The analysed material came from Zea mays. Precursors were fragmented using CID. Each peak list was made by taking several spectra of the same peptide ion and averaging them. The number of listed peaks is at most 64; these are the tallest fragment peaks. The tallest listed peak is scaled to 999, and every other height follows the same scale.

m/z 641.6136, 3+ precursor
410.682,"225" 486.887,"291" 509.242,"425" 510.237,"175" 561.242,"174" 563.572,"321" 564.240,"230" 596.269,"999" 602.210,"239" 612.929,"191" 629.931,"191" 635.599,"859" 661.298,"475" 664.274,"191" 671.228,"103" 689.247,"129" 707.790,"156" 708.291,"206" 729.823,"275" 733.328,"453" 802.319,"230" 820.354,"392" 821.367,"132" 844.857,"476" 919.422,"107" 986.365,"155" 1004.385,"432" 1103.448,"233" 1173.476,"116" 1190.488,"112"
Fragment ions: 410.682 y_8^2+, 509.242 y_5, 510.237 y_5 13C, 561.242 y_11^2+, 563.572 y_16^3+, 596.269 y_6, 602.210 b_5, 635.599 parent-H2O^3+, 661.298 y_13^2+, 664.274 b_12^2+, 671.228 b_6-H2O, 689.247 b_6, 707.790 b_13^2+, 708.291 b_13^2+ 13C, 729.823 y_14^2+, 733.328 y_7, 802.319 b_7, 820.354 y_8, 821.367 y_8 13C, 844.857 y_16^2+, 919.422 y_9, 986.365 b_9-H2O, 1004.385 b_9, 1103.448 b_10, 1190.488 b_11
Peptide: SFDDHSLSDVSHSGGYGR (firm)
Mods: none
Molecular formula: C80H115N25O31
Calculated monoisotopic mass: 1921.8191 Da
Share of listed intensity explained: 88%
Backbone bonds with an ion: 10 of 17
Order not fixed by the main ion series: S1-F2, S8-D9, G14-R18